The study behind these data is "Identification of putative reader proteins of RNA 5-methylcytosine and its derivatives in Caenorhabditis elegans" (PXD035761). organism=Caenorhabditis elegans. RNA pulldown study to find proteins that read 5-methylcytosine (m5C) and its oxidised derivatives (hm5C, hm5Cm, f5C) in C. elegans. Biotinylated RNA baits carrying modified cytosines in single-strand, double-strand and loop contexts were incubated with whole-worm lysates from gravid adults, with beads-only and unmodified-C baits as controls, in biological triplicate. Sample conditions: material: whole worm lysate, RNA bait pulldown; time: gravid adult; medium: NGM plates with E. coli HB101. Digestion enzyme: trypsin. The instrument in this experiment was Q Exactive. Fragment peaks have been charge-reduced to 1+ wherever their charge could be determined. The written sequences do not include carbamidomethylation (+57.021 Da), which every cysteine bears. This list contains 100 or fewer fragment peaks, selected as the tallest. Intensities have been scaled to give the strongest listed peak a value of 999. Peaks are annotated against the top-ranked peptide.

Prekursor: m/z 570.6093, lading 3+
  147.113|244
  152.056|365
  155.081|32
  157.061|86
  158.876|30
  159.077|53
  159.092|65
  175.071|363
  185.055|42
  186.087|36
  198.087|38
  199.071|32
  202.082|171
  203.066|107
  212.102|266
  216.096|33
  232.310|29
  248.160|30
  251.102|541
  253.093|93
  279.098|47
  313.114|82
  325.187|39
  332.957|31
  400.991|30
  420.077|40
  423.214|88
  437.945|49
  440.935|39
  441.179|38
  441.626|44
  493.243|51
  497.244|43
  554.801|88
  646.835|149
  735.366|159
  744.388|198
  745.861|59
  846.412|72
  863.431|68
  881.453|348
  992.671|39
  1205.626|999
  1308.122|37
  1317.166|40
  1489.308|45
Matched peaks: {"y10": 1205.626, "int YS": 251.102, "a2": 175.071, "y7": 881.453, "int PN": 212.102, "y1": 147.113, "y6": 744.388, "y11++": 646.835, "b2": 203.066, "y9++": 554.801, "b3-H2O": 313.114, "y7-H2O": 863.431, "y13-NH3++": 745.861, "b2-H2O": 185.055, "int PNL": 325.187, "int SQ-H2O": 198.087, "int SQ": 216.096}
Putative IDs: {"DSQSSPNLHSFYSLK": "99%"}
Modified residues: none
Molecular formula: C75H112N20O26
Calculated monoisotopic mass: 1708.8057 Da
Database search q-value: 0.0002
From protein: Pre-mRNA-processing factor 39 (prp-39, Q22961)
Species: Caenorhabditis elegans
Observed mass: 1708.806 Da